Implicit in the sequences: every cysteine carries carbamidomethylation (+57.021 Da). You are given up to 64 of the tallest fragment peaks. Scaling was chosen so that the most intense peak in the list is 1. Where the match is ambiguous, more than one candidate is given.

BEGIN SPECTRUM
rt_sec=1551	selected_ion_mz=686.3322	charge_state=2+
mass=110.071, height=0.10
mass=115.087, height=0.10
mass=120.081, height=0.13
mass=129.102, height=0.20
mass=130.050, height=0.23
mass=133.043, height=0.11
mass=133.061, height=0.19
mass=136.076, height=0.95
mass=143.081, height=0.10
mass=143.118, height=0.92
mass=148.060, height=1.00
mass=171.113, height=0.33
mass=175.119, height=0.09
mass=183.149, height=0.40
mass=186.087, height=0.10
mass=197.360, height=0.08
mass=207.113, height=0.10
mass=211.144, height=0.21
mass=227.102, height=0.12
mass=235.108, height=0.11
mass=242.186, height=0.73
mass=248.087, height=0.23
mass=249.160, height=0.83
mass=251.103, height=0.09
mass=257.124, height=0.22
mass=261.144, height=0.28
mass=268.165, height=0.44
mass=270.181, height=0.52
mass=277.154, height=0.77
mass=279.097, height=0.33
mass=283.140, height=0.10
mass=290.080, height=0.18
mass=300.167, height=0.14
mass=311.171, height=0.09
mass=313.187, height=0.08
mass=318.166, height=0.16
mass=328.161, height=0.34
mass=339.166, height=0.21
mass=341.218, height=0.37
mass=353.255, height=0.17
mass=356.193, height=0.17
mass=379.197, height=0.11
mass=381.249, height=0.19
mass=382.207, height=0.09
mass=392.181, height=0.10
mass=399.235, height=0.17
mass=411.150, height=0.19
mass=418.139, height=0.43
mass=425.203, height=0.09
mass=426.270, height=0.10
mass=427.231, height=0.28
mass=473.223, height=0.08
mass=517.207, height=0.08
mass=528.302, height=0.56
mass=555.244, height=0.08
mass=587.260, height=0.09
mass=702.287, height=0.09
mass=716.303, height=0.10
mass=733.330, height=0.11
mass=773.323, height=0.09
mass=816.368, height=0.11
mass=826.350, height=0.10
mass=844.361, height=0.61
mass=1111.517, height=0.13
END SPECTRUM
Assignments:
mz,ion
115.09,a2
130.05,y1-H2O
133.04,C(cam) immonium
143.08,b2
148.06,y1
186.09,internal AGG
257.12,b4
261.14,y2
268.17,internal PLG
300.17,a5
318.17,y3
328.16,b5
381.25,internal PLGL
399.24,a6
418.14,internal CEQ
427.23,b6
517.21,internal VCEQ
528.30,y5
587.26,b7
716.30,b8
816.37,a9
826.35,b9-H2O
844.36,b9
1111.52,b12
Putative peptide: AAGGAVCEQPLGLE
Certainty: confident, 99%
Also possible: none in contention
Molecular formula: C57H94N16O21S
Calculated mass: 1370.6500 Da
Share of listed intensity explained: 38%
Bond coverage: 10 of 13
Protein match: Mucin-5B (MUC5B, Q9HC84)
Species: Homo sapiens
Observed mass: 1370.650 Da
Cleavage: one end was not made by the enzyme

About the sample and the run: Taxonomy: Homo sapiens. Recorded for this sample: material: sputum. Digestion protease: trypsin. Instrument = Q Exactive HF.